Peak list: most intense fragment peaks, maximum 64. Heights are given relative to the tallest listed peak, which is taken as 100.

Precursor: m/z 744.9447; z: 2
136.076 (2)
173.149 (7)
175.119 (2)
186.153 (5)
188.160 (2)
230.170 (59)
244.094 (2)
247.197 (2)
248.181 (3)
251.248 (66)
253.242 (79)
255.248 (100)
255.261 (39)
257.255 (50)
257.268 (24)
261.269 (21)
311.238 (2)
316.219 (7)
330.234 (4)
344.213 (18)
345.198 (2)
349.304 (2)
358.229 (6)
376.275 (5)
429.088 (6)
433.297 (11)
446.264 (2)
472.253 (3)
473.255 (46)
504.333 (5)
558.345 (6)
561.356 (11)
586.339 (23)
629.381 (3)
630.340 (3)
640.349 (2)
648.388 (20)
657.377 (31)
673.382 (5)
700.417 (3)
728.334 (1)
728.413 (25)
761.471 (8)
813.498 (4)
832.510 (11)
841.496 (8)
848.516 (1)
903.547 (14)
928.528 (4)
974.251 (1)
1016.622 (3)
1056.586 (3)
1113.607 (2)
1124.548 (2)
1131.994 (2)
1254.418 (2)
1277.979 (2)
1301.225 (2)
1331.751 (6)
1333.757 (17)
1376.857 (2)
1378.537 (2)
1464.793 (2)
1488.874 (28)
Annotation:
376.275 → y1
433.297 → y2
504.333 → y3
561.356 → y4
648.388 → y5
761.471 → y6
832.510 → y7
903.547 → y8
1016.622 → y9
344.213 → b1
473.255 → b2
586.339 → b3
657.377 → b4
728.413 → b5
841.496 → b6
928.528 → b7
1056.586 → b9
1113.607 → b10
640.349 → b4-NH3
316.219 → a1
558.345 → a3
629.381 → a4
700.417 → a5
813.498 → a6
1488.874 → prec
230.170 → tag ion
Interpretation: (tmt)-NEIAALSGAGK(tmt)
Certainty: 0.99
Next best: none
Chemical formula: C59[13C]8H115N15[15N]2O20 | Theoretical neutral mass: 1487.8713 Da | Mass error: +2.4 ppm | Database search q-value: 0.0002 | Precursor neutral mass: 1487.875 Da | Order not shown by the fragments: none

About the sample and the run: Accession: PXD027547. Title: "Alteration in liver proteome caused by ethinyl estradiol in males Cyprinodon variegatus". Biological source: Cyprinodon variegatus. The sample: run type: fraction series; material: liver; sex: male; TMT mix: 5 ethinyl estradiol 100 ng/L pools and 5 solvent control (DMSO) pools; time: 7 days exposure. Protein digestion was performed with trypsin. These spectra were measured on LTQ Orbitrap Elite.